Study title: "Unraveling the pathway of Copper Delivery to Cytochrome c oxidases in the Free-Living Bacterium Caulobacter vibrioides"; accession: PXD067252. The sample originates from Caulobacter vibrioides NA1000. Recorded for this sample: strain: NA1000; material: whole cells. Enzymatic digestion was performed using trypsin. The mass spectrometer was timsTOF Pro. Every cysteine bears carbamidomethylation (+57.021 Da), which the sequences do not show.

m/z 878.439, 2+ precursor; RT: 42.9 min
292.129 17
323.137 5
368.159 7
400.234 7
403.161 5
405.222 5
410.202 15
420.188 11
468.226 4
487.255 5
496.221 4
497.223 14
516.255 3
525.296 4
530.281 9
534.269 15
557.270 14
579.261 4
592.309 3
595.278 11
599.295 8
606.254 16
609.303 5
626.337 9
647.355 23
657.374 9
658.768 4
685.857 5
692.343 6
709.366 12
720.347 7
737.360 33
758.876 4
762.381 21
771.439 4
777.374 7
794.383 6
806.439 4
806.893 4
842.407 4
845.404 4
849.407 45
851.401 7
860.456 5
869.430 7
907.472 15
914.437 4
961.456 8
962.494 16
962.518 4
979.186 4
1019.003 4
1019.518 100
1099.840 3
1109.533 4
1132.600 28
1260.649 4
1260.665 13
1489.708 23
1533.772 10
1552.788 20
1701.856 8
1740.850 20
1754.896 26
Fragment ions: 292.129 = int YQ | 368.159 = b3 | 405.222 = y3 | 420.188 = int YQQ | 468.226 = a4 | 496.221 = b4 | 516.255 = y4-H2O | 534.269 = y4 | 647.355 = y5 | 685.857 = y12-H2O^2 | 709.366 = a6 | 737.360 = b6 | 762.381 = y6 | 794.383 = b7 | 849.407 = y7 | 869.430 = prec-H2O^2 | 907.472 = b8 | 962.494 = y8 | 1019.518 = y9 | 1109.533 = b10 | 1132.600 = y10 | 1260.665 = y11 | 1533.772 = y13-H2O
Sequences that fit:
  GFYQQLGLSDIEVMR: very high, 99%
PTMs: none
Molecular formula: C78H122N20O24S
Theoretical neutral mass: 1754.8662 Da
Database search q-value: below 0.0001
Protein match: Tryptophan halogenase superfamily protein (CCNA_01022, A0A0H3C6Y9)
Species: Caulobacter vibrioides
Precursor neutral mass: 1754.863 Da
Order not shown by the fragments: G1-Y3, V13-R15